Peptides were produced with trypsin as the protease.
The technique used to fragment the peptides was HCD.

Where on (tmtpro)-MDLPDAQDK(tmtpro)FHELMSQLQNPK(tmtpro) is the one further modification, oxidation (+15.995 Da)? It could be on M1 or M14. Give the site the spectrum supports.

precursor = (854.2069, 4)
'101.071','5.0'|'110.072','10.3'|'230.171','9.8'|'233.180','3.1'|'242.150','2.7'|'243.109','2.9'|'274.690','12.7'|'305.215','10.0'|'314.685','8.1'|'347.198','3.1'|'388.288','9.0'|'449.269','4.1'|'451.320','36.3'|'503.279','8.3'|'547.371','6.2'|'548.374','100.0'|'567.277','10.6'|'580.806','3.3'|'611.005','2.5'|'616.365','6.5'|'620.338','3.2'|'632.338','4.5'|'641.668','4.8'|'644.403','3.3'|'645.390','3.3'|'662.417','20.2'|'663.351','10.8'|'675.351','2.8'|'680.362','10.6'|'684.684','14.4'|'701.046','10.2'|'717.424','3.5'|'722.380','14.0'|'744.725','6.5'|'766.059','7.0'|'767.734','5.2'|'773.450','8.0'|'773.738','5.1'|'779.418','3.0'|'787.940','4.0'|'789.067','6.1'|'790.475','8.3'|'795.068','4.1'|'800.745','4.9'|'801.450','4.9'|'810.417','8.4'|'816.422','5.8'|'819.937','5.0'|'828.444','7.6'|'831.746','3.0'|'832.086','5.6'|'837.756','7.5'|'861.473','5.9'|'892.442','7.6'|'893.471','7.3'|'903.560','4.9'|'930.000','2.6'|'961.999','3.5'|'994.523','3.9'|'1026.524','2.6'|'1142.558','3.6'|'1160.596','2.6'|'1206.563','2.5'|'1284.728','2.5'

M1 is the modified position, so the peptide reads (tmtpro)-M(ox)DLPDAQDK(tmtpro)FHELMSQLQNPK(tmtpro). Looking at b3+ at 680.362, b12+++ at 684.684 and b13+++ at 722.380, the match is with M1, not with M14.

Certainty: 99%
Peak labels: 101.071: immonium Q, 110.072: immonium H, 242.150: int(QL), 243.109: int(QN), 274.690: y2++, 305.215: cleaved tag, 451.320: y1+, 503.279: b2-CH4SO+, 548.374: y2+, 567.277: b2+, 616.365: b3-CH4SO+, 641.668: b11+++, 644.403: y3-H2O+, 645.390: y3-NH3+, 662.417: y3+, 680.362: b3+, 684.684: b12+++, 722.380: b13+++, 766.059: b14+++, 773.450: y4-NH3+, 790.475: y4+, 795.068: b15+++, 819.937: b9++, 828.444: b5-CH4SO+, 837.756: b16+++, 892.442: b5+, 893.471: b10++, 903.560: y5+, 961.999: b11++, 1026.524: b12++, 1142.558: b8-CH4SO+, 1206.563: b8+